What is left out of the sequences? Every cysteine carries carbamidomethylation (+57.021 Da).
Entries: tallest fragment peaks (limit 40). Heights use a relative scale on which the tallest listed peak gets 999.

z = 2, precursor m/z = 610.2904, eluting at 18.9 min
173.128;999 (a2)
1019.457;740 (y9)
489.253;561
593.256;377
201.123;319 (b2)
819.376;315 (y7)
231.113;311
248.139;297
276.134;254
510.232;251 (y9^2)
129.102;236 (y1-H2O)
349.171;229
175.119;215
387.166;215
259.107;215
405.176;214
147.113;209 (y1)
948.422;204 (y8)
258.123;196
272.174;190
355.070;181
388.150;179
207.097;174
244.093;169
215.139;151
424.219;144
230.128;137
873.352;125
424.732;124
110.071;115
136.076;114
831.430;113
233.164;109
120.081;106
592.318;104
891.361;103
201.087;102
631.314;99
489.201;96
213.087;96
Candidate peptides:
1. SIAESCRPGDK | 75%
2. something else | 25%
Measured neutral mass: 1218.566 Da

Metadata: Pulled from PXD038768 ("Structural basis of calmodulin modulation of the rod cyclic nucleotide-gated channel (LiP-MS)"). The sample analysed here came from Bos taurus. Recorded for this sample: material: rod outer segment membranes. Proteins were subjected to digestion with trypsin. Spectra were acquired by HCD fragmentation; the instrument was Orbitrap Exploris 480.